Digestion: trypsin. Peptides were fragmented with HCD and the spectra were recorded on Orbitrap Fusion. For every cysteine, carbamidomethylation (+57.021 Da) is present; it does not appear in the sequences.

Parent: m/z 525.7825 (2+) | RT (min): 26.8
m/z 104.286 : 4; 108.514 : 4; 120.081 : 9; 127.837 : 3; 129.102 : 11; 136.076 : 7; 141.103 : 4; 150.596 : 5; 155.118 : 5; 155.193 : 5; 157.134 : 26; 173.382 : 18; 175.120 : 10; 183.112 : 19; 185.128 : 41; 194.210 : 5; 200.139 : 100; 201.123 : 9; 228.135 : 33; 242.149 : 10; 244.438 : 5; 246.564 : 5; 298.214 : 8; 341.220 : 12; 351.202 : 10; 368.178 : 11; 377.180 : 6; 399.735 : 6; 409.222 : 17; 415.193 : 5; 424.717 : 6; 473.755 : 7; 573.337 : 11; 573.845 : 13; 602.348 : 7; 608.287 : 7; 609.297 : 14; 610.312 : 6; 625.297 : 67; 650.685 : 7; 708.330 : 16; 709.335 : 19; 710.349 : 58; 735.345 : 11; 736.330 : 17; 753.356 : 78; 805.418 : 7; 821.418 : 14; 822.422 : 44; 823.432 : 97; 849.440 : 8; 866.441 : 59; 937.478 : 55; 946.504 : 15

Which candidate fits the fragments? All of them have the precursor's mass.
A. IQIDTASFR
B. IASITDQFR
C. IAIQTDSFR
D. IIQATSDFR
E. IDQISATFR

(C)

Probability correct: 0.99
Ions assigned:
120.08  imm F
157.13  a2
175.12  y1
185.13  b2
298.21  b3
368.18  y6-H2O²⁺
377.18  y6²⁺
409.22  y3
424.72  y7-H2O²⁺
625.30  y5
735.35  y6-H2O
736.33  y6-NH3
753.36  y6
866.44  y7
937.48  y8